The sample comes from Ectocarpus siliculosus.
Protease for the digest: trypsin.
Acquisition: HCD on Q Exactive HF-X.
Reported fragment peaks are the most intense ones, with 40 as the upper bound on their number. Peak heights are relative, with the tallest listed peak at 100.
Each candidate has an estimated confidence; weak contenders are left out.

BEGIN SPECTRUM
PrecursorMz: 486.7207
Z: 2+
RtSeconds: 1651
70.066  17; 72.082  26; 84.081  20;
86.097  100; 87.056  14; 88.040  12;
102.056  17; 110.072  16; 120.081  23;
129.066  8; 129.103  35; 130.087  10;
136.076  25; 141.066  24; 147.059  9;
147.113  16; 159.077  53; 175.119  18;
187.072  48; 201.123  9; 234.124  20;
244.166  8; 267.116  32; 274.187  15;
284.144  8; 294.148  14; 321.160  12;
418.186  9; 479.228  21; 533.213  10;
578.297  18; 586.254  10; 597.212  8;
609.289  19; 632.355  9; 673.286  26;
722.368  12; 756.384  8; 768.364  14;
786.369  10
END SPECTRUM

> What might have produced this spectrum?
1. GELSYEM[Oxidation]K - secure

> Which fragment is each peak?
L/I immonium at 86.10, a2 at 159.08, b2 at 187.07, y1-H2O at 129.10, y5 at 673.29, Y immonium at 136.08, K-NH3 immonium at 84.08, y5-CH4SO at 609.29, E immonium at 102.06, y1 at 147.11, y2 at 294.15, y6-H2O at 768.36, y6-CH4SO at 722.37, y4 at 586.25, y6 at 786.37, y1-NH3 at 130.09, internal LS at 201.12

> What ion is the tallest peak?
m/z 86.097 is assigned as L/I immonium, that is, the immonium ion of leucine or isoleucine.

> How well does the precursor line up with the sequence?
Against the calculated m/z of 486.7208, the error is -0.2 ppm.